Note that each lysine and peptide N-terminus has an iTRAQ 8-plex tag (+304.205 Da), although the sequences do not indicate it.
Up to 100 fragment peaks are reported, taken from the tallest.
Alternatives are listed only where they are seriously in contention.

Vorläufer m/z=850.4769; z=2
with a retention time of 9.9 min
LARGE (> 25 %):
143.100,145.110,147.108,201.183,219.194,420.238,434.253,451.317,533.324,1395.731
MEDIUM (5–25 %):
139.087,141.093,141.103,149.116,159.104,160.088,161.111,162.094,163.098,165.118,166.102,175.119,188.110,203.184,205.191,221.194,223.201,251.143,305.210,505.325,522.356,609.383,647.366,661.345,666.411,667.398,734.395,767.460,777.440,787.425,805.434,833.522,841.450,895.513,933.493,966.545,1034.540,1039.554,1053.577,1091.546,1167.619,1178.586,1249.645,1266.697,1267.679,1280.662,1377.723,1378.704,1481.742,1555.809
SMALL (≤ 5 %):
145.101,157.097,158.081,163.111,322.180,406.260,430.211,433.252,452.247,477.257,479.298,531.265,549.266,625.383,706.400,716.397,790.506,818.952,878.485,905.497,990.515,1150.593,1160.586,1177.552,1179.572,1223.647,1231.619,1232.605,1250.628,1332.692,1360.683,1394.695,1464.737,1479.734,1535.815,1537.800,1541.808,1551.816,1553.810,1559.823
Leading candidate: EVNSAQTGSAK
Estimated confidence: high
Mods: only the fixed ones
Monoisotopic mass: 1698.9362 Da
Error: +1.8 ppm
Bond coverage: 10 of 10
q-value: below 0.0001
Precursor neutral mass: 1698.939 Da
Order not fixed by the main ion series: none
Peaks accounted for: tag ion at 305.210, a1 at 406.260, b1 at 434.253, y1 at 451.317, a2 at 505.325, y2 at 522.356, b2 at 533.324, y3 at 609.383, b3 at 647.366, y4 at 666.411, a4 at 706.400, b4-H2O at 716.397, b4 at 734.395, y5 at 767.460, a5 at 777.440, b5-H2O at 787.425, b5 at 805.434, y6-NH3 at 878.485, y6 at 895.513, a6 at 905.497, b6 at 933.493, y7 at 966.545, b7 at 1034.540, y8 at 1053.577, b8 at 1091.546, y9-NH3 at 1150.593, b9-H2O at 1160.586, y9 at 1167.619, b9 at 1178.586, b10-H2O at 1231.619, b10-NH3 at 1232.605, b10 at 1249.645, y10 at 1266.697

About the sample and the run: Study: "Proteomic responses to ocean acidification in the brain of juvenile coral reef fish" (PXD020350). The biological source of the sample is Acanthochromis polyacanthus. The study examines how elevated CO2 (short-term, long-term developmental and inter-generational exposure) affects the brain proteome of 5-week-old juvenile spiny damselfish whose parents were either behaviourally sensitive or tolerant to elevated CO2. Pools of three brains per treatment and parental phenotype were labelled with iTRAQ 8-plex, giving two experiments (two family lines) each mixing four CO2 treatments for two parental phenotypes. Conditions of this sample: material: whole brain; time: juvenile, 5 weeks old; extract: protein, tryptic peptides, SCX fractionated; mixed channels: control and elevated CO2 (short-term, long-term, inter-generational) for sensitive and tolerant parental phenotypes. Digestion of the proteins employed trypsin. The measurements were made on Q Exactive HF.